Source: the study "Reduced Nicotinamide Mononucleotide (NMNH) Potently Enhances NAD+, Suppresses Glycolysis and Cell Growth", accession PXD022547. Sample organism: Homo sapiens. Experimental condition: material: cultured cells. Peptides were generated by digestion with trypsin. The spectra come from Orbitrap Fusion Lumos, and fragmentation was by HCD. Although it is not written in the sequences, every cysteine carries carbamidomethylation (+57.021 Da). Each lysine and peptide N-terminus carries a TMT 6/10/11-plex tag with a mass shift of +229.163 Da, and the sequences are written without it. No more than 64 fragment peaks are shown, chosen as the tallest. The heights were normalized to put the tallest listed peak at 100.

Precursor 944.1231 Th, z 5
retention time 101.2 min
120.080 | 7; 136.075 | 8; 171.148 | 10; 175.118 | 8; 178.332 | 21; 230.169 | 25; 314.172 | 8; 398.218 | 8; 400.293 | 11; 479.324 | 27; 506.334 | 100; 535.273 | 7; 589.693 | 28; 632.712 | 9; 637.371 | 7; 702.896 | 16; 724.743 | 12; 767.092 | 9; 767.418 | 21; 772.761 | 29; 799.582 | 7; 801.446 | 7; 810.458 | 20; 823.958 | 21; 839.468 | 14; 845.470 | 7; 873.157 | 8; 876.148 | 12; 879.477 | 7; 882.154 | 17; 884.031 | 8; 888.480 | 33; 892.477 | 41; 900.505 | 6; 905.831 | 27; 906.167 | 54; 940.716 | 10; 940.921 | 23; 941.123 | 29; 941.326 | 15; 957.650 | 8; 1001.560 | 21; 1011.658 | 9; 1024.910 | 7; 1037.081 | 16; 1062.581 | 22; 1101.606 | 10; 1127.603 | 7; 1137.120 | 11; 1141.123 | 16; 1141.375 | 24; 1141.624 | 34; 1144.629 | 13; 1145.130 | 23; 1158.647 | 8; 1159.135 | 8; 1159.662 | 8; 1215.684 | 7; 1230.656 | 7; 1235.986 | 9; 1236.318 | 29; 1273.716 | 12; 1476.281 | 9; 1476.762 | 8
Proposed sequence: IVKPN[Deamidated]GEKPDEFESGISQALLELEMNSDLKAQLR, probability 0.98
PTMs: deamidation on N5; Bond coverage: 17 of 33; Protein match: Small ribosomal subunit protein eS7 (RPS7, P62081); Taxon: Homo sapiens; Neutral mass: 4715.579 Da
Fragment annotation: [(120.080, "imm F"), (175.118, "y1"), (230.169, "intact tag"), (400.293, "b3++"), (479.324, "y6++"), (506.334, "b5++"), (589.693, "b10+++"), (632.712, "b11+++"), (637.371, "y9++"), (702.896, "y10++"), (724.743, "b13+++"), (767.418, "y11++"), (772.761, "b15+++"), (799.582, "b3"), (810.458, "b16+++"), (823.958, "y12++"), (839.468, "b17+++"), (879.477, "y13-H2O++"), (882.154, "b18+++"), (884.031, "b10++"), (888.480, "y13++"), (905.831, "b19+++"), (906.167, "b19+++ M+1"), (940.716, "p-NH3^5"), (940.921, "p-NH3^5 M+1"), (941.123, "p-NH3^5 M+2"), (941.326, "p-NH3^5 M+3"), (957.650, "y6"), (1001.560, "y15++"), (1011.658, "b5"), (1037.081, "y16++"), (1144.629, "y18++"), (1145.130, "y18++ M+1"), (1158.647, "b15++"), (1235.986, "y29+++"), (1236.318, "y29+++ M+1")]